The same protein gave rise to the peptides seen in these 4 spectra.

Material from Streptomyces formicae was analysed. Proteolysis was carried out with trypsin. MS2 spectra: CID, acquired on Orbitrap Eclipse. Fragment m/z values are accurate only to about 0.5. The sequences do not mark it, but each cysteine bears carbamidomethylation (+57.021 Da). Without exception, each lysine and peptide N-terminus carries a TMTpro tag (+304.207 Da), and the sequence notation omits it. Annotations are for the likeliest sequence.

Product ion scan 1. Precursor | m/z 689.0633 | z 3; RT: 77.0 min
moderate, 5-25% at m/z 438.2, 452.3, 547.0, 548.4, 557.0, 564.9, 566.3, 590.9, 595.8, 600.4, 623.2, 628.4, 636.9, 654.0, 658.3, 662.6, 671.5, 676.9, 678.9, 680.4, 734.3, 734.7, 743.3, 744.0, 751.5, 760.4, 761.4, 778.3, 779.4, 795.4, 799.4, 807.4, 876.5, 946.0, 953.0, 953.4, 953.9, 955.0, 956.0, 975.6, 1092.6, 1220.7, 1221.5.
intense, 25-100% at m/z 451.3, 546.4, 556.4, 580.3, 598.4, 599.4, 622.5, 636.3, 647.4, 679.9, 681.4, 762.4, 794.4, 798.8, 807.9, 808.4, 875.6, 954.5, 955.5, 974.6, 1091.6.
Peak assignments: {"y1": 451.3, "y2": 580.3, "y3": 681.4, "y4": 794.4, "y5": 954.5, "y6": 1091.6, "y6^2": 546.4, "y7^2": 595.8, "y12^2": 807.4, "b3": 566.3, "b5": 762.4, "b6": 875.6, "b6^2": 438.2, "b7": 974.6, "b8^2": 556.4, "b9^2": 636.3, "b11^2": 743.3, "b12^2": 808.4, "b11-18^2 or a5": 734.3, "y4 M+1": 795.4, "b6 M+1": 876.5, "b7 M+1": 975.6, "y6 M+1": 1092.6}
Match: FGGPVIVHCLTEK, 99%

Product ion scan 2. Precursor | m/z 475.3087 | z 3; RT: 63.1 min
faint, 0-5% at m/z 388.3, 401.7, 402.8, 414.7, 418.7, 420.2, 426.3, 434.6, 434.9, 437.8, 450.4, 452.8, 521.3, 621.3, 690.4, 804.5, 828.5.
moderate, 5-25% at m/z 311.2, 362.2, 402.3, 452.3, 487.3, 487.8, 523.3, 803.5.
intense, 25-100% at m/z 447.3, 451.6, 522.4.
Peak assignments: {"y2": 522.4, "y3": 621.3, "y3^2": 311.2, "b4": 690.4, "b5": 803.5, "b5^2": 402.3, "b6^2": 452.3, "b7^2 or y7-18^2": 487.3, "y2 M+1": 523.3, "b5 M+1": 804.5}
Match: QVTGLVAK, 99%

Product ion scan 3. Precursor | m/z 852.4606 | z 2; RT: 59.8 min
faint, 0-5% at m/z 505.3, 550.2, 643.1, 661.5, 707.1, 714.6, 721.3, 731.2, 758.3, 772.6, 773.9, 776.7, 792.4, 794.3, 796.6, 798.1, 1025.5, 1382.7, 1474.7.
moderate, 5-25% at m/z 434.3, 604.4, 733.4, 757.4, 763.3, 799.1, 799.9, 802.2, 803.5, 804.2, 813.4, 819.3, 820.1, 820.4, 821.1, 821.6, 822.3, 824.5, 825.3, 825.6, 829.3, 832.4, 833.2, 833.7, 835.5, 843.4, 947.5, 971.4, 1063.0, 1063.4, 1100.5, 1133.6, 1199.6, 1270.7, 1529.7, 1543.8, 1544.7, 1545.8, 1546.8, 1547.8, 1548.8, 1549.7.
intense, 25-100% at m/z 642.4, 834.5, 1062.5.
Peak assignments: {"y6": 642.4, "y7": 757.4, "y9": 971.4, "y10": 1100.5, "y11": 1199.6, "y12": 1270.7, "b1": 434.3, "b2": 505.3, "b3": 604.4, "b4": 733.4, "b5": 832.4, "b6": 947.5, "b7": 1062.5, "b8": 1133.6, "b12": 1529.7, "precursor-18^2": 843.4, "y7 M+1": 758.3}
Match: EAVEVDDAPTVVR, 99%

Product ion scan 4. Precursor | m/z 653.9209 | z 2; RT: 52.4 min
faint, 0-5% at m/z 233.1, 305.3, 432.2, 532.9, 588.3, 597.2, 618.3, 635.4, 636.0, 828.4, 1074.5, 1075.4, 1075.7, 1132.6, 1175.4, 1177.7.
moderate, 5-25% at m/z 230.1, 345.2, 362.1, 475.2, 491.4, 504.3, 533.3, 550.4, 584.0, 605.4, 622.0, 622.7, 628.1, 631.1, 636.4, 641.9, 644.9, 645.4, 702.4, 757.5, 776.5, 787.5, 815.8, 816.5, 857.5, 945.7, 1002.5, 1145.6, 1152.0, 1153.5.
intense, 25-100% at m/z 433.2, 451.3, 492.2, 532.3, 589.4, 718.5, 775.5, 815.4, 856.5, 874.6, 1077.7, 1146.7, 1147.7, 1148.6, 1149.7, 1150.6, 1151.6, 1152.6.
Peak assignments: {"y1": 451.3, "y2": 550.4, "y4": 718.5, "y5": 775.5, "y6": 874.6, "y7": 945.7, "b1": 362.1, "b2": 433.2, "b3": 532.3, "b4": 589.4, "b6": 757.5, "b7": 856.5, "a3": 504.3, "precursor-18^2": 644.9, "y5 M+1": 776.5}
Match: GAVGPAVK, 99%

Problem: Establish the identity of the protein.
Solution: 1-deoxy-D-xylulose-5-phosphate synthase (dxs, A0A291QIA1).

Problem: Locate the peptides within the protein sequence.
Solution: FGGPVIVHCLTEK (269-281), EAVEVDDAPTVVR (459-471), GAVGPAVK (475-482), QVTGLVAK (615-622).

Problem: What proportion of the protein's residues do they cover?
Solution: 7% of the sequence (42 out of 643 residues).